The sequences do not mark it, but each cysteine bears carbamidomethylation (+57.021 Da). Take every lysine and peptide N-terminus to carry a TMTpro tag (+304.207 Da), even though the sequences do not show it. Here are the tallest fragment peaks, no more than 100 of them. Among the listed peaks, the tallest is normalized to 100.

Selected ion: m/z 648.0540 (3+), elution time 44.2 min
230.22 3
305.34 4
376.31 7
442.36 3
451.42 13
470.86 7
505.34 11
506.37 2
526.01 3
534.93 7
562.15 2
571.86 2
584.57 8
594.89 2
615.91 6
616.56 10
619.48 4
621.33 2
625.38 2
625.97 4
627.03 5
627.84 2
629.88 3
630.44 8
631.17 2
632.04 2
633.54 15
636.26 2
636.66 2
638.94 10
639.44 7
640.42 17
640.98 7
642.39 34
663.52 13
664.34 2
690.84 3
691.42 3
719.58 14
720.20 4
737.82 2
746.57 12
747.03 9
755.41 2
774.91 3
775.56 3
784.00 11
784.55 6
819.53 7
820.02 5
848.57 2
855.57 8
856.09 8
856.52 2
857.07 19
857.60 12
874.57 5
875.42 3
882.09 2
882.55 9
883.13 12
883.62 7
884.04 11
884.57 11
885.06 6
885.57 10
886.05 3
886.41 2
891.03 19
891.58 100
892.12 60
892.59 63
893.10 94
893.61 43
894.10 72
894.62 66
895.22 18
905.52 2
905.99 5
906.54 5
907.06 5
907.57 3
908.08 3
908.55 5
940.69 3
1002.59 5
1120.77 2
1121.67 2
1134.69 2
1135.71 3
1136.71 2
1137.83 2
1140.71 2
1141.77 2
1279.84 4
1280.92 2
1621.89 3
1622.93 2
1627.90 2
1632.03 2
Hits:
  AEGTPNQGKK (fairly high)
Precursor error: -3.3 ppm
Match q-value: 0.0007
Precursor neutral mass: 1941.140 Da
Order taken from the database: G3-T4, P5-N6
Peak annotations:
376.31	b1
442.36	y2++
451.42	y1
470.86	y3++
505.34	b2
506.37	b2 iso1
534.93	y4++
640.42	y6++
642.39	prec-H2O+++
663.52	b4
664.34	b4 iso1
719.58	y8++
746.57	b9++
784.00	y9++
857.60	b6-NH3
874.57	b6
875.42	b6 iso1
940.69	y3
1002.59	b7
1279.84	y6
1280.92	y6 iso1

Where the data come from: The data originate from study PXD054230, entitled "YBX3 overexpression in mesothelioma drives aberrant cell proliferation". Species of origin: Homo sapiens. Digestion of the proteins employed trypsin. Fragment spectra were generated by CID and measured on Orbitrap Fusion Lumos. Fragment masses are of low resolution, good to about 0.5 m/z.